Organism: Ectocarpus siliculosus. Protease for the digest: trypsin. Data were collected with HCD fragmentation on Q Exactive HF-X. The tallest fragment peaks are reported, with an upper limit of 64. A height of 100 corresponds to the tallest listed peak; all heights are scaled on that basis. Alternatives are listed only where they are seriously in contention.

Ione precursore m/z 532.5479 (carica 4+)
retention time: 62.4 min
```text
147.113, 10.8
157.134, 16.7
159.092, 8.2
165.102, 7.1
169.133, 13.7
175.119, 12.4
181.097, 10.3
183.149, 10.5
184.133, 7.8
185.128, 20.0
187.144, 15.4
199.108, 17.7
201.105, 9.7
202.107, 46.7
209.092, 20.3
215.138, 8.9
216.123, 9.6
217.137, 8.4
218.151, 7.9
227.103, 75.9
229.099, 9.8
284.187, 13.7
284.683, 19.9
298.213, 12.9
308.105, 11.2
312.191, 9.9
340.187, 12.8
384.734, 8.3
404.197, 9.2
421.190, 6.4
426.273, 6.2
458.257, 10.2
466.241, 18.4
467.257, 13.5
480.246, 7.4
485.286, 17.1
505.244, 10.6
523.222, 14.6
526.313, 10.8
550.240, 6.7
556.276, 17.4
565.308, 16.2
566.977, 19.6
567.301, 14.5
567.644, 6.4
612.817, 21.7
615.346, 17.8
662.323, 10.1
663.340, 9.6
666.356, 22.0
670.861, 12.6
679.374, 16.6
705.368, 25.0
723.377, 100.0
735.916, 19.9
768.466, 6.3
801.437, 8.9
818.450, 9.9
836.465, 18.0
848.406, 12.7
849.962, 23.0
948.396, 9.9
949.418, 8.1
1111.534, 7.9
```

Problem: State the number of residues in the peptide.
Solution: Residues: 19.

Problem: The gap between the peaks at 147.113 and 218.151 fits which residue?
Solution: Observed 71.038, residue mass 71.037, matched to alanine (A).

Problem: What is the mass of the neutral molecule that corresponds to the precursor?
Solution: Computed: 2126.162 Da. Method: (m/z − 1.00728) × 4.

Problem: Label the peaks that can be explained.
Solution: [(147.11, "y(1)"), (157.13, "a(2)"), (185.13, "b(2)"), (218.15, "y(2)"), (298.21, "b(3)"), (566.98, "y(15)³⁺"), (615.35, "y(11)²⁺"), (670.86, "y(12)-NH3²⁺"), (679.37, "y(12)²⁺"), (735.92, "y(13)²⁺"), (801.44, "y(14)²⁺"), (849.96, "y(15)²⁺")]

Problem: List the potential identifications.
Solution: IALMPMLQAEEDRKAVLAK
Confidence: 99%
Alternatives: n/a